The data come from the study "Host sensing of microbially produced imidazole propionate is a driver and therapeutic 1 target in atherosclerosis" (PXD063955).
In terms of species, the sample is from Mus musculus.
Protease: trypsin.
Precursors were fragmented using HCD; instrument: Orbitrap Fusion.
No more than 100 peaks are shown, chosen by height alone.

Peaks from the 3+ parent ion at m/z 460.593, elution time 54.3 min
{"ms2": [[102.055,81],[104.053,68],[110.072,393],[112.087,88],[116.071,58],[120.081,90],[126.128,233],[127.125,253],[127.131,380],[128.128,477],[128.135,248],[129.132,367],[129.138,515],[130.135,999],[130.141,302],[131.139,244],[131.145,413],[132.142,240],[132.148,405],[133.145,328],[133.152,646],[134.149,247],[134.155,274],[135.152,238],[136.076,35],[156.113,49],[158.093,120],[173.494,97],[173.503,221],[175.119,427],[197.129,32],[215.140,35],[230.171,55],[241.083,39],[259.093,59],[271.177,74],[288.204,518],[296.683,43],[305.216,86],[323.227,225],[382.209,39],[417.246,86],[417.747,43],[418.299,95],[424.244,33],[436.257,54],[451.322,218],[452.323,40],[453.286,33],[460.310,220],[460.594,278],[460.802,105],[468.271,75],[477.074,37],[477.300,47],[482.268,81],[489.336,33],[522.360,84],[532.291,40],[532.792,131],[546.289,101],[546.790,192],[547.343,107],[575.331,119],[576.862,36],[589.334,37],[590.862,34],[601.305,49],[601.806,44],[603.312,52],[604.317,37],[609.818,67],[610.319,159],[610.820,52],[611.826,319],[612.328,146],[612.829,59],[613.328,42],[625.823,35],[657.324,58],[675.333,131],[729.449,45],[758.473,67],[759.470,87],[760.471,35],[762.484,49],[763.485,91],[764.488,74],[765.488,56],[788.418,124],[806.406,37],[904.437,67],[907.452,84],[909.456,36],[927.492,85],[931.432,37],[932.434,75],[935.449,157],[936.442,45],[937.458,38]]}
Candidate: (tmtpro)-MRIEEEIR - confident, 99%
Elemental formula: C52[13C]7H103N15[15N]2O18S | Bonds covered: 7 of 7 | Source protein: Plectin (Plec, Q9QXS1) | Residues: 1593-1600 | Species: Mus musculus | Observed mass: 1378.757 Da | Order not fixed by the main ion series: none
Peaks accounted for: 175.119 is y1, 288.204 is y2, 417.246 is y3, 546.289 is y4, 675.333 is y5, 788.418 is y6, 436.257 is b1, 296.683 is b2^2+, 482.268 is b5^2+, 546.790 is b6^2+, 158.093 is y1-NH3, 271.177 is y2-NH3, 657.324 is y5-H2O, 927.492 is y7-NH3, 575.331 is b2-NH3, 460.594 is precursor^3+, 102.055 is imm E, 104.053 is imm M, 112.087 is imm R-NH3, 305.216 is tag ion, 126.128 is tag reporter, 127.125 is tag reporter, 127.131 is tag reporter, 128.128 is tag reporter, 128.135 is tag reporter, 129.132 is tag reporter, 129.138 is tag reporter, 130.135 is tag reporter, 130.141 is tag reporter, 131.139 is tag reporter, 131.145 is tag reporter, 132.142 is tag reporter, 132.148 is tag reporter, 133.145 is tag reporter, 133.152 is tag reporter, 134.149 is tag reporter, 134.155 is tag reporter, 135.152 is tag reporter